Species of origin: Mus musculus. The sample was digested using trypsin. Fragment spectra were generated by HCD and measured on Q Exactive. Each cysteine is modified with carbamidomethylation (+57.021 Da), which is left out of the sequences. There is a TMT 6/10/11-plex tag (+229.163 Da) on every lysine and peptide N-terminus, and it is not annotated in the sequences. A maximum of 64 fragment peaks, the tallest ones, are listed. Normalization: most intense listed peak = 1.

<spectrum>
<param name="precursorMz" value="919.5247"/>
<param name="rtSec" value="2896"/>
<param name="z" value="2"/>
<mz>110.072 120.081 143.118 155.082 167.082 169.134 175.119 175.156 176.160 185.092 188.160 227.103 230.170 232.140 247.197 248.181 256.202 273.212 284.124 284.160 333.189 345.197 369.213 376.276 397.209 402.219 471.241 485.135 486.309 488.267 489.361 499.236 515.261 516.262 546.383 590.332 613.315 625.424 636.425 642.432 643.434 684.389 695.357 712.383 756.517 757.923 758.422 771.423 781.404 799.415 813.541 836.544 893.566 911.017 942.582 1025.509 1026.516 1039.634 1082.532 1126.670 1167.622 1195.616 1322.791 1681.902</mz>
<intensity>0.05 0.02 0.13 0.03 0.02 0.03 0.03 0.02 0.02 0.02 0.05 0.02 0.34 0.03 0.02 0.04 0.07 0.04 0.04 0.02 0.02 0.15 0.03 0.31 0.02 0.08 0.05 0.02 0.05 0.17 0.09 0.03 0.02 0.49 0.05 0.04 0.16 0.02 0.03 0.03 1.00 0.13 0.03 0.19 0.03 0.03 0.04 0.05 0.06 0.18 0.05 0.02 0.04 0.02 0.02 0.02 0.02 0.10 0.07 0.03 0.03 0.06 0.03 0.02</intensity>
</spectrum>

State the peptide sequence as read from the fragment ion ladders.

The precursor ion at m/z 919.5247 carries charge 2+, so its neutral mass is 1837.035 Da.

The y ladder begins at 19.018 (water plus a proton) and is read from the C-terminus:
y1 376.276: +357.258 = K(+229.16)
y2 489.361: +113.085 = L/I
y3 546.383: +57.022 = G
y4 643.434: +97.051 = P
y5 756.517: +113.083 = L/I
y6 813.541: +57.024 = G
y7 942.582: +129.041 = E
y8 1039.634: +97.052 = P
y9 1126.670: +87.036 = S
y11 1322.791: +196.121 = a gap that could be P + V
What remains between the final y ion and the whole peptide (MH+)? 515.25 = an unassigned stretch

b series, N-terminal end first, starting from the mass of a proton (1.007):
b1 345.197: +344.190 = D with the terminal +229.16
b2 402.219: +57.022 = G
b3 516.262: +114.043 = N
b4 613.315: +97.053 = P
b5 712.383: +99.068 = V
b6 799.415: +87.032 = S
b8 1025.509: +226.094 = a gap that could be E + P
b9 1082.532: +57.023 = G
b10 1195.616: +113.084 = L/I

The peptide matched here is DGNPVSPEGIPGLK; its mass is calculated as 1837.035 Da. Caveat: nothing in these steps tells L from I.

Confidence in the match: very high
Annotated peaks: {"155.082": "int PG", "167.082": "int SP-H2O", "185.092": "int SP", "227.103": "int PE", "230.170": "whole tag", "284.124": "int PEG", "284.160": "int PVS", "345.197": "b1", "376.276": "y1", "397.209": "int PEGI", "402.219": "b2", "488.267": "a3", "489.361": "y2", "499.236": "b3-NH3", "516.262": "b3", "546.383": "y3", "613.315": "b4", "625.424": "y4-H2O", "643.434": "y4", "684.389": "a5", "695.357": "b5-NH3", "712.383": "b5", "756.517": "y5", "771.423": "a6", "781.404": "b6-H2O", "799.415": "b6", "813.541": "y6", "911.017": "p-NH3(2+)", "942.582": "y7", "1025.509": "b8", "1026.516": "b8+i", "1039.634": "y8", "1082.532": "b9", "1126.670": "y9", "1167.622": "a10", "1195.616": "b10", "1322.791": "y11"}